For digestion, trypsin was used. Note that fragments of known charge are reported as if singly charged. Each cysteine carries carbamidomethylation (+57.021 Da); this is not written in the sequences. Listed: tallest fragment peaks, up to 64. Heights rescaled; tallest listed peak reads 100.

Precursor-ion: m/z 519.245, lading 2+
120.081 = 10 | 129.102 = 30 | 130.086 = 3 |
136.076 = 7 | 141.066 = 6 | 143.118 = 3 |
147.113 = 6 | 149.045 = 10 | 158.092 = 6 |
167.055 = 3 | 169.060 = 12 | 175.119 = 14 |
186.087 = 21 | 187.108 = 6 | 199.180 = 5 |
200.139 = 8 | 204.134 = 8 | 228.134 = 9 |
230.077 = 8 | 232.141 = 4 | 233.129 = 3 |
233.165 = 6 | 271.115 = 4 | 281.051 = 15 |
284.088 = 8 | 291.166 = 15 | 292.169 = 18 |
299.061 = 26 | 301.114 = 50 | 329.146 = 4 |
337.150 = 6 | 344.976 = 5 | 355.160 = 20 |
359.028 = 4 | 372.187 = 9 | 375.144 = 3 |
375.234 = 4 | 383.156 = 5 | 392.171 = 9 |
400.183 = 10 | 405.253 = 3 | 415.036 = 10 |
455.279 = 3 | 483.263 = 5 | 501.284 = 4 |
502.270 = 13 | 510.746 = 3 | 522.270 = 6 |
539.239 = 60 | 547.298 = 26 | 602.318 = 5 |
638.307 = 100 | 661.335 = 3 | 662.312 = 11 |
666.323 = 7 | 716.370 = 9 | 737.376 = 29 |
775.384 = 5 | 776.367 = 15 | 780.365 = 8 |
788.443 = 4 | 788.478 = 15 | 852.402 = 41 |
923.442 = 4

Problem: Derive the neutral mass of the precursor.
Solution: Applying (m/z − 1.00728) × 2 yields 1036.475 Da.

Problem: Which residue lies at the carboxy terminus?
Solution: R, that is, arginine.

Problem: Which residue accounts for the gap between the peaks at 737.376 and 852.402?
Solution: The gap is 115.026, which matches aspartate (D), residue mass 115.027.

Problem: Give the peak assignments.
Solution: y1 +R 175.119 | y2 +G 232.141 | y3 +C 392.171 | y4 +F 539.239 | y5 +V 638.307 | y6 +V 737.376 | y7 +D 852.402 | b2 +AN 186.087 | b3 +D 301.114 | b4 +V 400.183 | y3-NH3 375.144 | b2-NH3 169.060 | b3-NH3 284.088 | b4-NH3 383.156 | a2 158.092 | a4 372.187 | internal-ND 230.077 | internal-NDV 329.146 | imm F 120.081

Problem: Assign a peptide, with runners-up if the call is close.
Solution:
* ANDVVFCGR (prob. 0.99)

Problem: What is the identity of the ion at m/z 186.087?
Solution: m/z 186.087 = b2; the first 2 residues (AN), charge 1+.

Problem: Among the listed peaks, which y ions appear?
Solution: y1, y2, y3, y4, y5, y6 and y7.

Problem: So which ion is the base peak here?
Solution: What appears at m/z 638.307 is y5, namely the last 5 residues (VFCGR), charge 1+.